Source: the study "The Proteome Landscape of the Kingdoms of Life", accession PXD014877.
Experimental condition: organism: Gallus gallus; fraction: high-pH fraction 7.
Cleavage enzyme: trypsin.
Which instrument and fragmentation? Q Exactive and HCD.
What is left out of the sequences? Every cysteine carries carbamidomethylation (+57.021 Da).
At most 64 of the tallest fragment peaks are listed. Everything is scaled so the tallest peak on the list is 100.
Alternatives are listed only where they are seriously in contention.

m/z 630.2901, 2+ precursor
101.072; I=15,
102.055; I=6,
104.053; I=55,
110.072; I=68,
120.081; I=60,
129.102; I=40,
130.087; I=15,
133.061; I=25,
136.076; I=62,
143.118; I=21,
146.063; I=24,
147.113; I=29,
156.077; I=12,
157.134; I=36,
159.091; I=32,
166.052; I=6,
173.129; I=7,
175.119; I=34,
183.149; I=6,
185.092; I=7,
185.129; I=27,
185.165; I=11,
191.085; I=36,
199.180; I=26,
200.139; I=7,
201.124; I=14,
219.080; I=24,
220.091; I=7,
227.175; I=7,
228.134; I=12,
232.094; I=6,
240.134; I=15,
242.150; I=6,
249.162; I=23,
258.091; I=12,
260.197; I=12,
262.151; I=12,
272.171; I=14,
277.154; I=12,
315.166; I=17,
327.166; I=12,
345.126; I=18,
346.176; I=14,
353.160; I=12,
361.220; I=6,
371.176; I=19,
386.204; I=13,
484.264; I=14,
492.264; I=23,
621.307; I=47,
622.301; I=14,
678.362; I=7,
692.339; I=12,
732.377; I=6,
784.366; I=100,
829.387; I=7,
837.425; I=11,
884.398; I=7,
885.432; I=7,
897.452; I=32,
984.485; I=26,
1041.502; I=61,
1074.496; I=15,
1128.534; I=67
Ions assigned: 175.119: y1 +R | 262.151: y2 +S | 361.220: y3 +V | 492.264: y4 +M | 621.307: y5 +E | 784.366: y6 +Y | 897.452: y7 +L | 984.485: y8 +S | 1041.502: y9 +G | 1128.534: y10 +S | 219.080: b2 +MS | 258.091: b3-H2O | 345.126: b4-H2O | 191.085: a2 | 173.129: int(SL-CO) | 201.124: int(SL) | 232.094: int(SGS) | 249.162: int(LY-CO) | 277.154: int(LY) | 102.055: imm(E) | 104.053: imm(M) | 136.076: imm(Y)
Shortlist:
  MSGSLYEMVSR (confident)
Elemental formula: C52H86N14O18S2
Calculated mass: 1258.5686 Da
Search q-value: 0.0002
Specificity: one end was not made by the enzyme
Order not shown by the fragments: none